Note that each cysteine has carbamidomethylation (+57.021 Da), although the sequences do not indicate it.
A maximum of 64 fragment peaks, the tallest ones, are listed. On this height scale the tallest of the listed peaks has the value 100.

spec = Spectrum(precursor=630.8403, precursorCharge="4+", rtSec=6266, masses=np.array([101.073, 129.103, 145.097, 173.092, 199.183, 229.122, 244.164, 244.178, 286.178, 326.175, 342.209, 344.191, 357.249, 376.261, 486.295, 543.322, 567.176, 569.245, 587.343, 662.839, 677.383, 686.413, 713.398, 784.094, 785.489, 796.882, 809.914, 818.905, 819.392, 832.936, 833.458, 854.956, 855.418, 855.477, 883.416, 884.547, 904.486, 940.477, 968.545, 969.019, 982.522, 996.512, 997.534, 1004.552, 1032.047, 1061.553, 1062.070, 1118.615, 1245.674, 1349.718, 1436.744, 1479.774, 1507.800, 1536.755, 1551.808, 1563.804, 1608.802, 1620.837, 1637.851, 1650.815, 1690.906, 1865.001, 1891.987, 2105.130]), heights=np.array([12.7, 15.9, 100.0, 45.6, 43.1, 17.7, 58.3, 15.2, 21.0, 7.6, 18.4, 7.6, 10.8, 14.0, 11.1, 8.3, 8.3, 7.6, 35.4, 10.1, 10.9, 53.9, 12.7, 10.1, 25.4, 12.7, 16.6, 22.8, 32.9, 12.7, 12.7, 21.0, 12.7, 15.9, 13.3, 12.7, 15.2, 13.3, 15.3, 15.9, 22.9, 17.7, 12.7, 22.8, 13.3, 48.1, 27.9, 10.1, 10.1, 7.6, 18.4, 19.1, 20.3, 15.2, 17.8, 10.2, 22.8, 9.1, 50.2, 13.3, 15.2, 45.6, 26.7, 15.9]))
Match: none found

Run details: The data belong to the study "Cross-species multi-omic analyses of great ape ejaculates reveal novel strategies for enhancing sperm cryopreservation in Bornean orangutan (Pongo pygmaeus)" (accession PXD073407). Species in the dataset: Pan troglodytes and Pongo pygmaeus. Experimental condition: material: sperm cells. The digestion used trypsin. Instrument = Orbitrap Fusion.